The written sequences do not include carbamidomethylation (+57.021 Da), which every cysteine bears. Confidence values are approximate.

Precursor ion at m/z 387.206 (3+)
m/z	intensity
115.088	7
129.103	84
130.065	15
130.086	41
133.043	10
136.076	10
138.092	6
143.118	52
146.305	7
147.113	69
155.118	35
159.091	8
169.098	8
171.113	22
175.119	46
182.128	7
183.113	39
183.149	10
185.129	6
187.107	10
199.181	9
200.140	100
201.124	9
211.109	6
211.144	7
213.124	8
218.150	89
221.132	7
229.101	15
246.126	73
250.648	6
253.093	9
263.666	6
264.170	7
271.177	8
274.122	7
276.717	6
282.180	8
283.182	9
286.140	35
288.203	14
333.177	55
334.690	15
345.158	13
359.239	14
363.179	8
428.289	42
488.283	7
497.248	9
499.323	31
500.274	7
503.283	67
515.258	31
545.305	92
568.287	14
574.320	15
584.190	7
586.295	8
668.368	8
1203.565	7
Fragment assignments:
ion	m/z
y1-H2O	129.10
y1-NH3	130.09
GI-CO internal	143.12
y1	147.11
imm(W)	159.09
GI internal	171.11
b2-H2O	182.13
b2-NH3	183.11
b2	200.14
y2-NH3	201.12
y2	218.15
GID internal	286.14
y3	333.18
b4-H2O	497.25
y5	503.28
b4	515.26
b5-H2O	568.29
y6	574.32
b5	586.30
Matches:
  KAWEAAGIDAK | 99%
Modified residues: none
Elemental formula: C52H82N14O16
Monoisotopic mass: 1158.6033 Da
Share of listed intensity explained: 55%
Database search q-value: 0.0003
Source protein: Ribosomal protein L14 (NCU00634, Q7SI18)
Location: 83-93
Neutral mass: 1158.596 Da

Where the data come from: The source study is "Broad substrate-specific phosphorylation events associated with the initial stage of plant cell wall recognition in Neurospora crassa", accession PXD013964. Sample source (organism): Neurospora crassa. Conditions of this sample: strain: FGSC 2489; genotype: wild type; medium: Vogel's salts, pre-grown on 2% sucrose; treatment: D-galacturonic acid + L-rhamnose; dose: 1 mM each; time: 2 minute. Protease: trypsin. Tandem mass spectra were obtained on Q Exactive.